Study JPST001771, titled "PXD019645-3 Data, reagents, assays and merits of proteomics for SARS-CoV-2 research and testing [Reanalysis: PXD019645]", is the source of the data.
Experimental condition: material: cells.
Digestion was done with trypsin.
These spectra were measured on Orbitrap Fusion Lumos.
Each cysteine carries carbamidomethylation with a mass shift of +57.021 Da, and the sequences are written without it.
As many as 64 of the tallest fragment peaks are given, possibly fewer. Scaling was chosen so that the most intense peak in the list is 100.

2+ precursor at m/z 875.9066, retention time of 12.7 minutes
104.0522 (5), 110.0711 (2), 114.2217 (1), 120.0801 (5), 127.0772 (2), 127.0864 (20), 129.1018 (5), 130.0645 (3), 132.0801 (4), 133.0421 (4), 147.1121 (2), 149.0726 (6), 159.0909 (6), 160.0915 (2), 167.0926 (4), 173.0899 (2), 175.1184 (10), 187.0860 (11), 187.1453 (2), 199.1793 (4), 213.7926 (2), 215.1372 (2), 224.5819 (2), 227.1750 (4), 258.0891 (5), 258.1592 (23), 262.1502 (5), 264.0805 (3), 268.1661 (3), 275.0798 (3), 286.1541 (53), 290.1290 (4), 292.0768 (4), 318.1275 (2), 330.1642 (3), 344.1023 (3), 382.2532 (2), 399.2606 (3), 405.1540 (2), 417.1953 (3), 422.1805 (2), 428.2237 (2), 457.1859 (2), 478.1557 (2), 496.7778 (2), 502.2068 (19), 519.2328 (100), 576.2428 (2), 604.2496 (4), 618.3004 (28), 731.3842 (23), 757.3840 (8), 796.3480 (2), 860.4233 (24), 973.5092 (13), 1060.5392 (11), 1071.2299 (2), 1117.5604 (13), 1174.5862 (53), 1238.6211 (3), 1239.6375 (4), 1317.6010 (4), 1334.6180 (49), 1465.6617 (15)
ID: VWMCGGSLEIVPCSR (confidence 0.99)
Modified residues: only the fixed ones; Formula: C74H119N21O22S3; Calculated monoisotopic mass: 1749.8001 Da; Precursor mass error: -0.8 ppm; Explained intensity: 79%; Cleavages seen: 13 of 14; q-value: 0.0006; Stretches of unproven order: V1-W2
Annotated peaks: 519.23 y4; 286.15 b2; 1174.59 y11; 1334.62 y12; 618.30 y5; 860.42 y7; 731.38 y6; 258.16 a2; 502.21 y4-17; 1465.66 y13; 1117.56 y10; 973.51 y8; 1060.54 y9; 175.12 y1; 159.09 imm(W); 258.09 internal PC; 104.05 imm(M); 262.15 y2; 133.04 imm(C(cam)); 292.08 internal MC; 290.13 internal WM-28; 275.08 internal CGG; 264.08 internal MC-28; 330.16 internal SLE; 417.20 b3; 405.15 y3-17; 478.16 internal WMC; 422.18 y3; 318.13 internal WM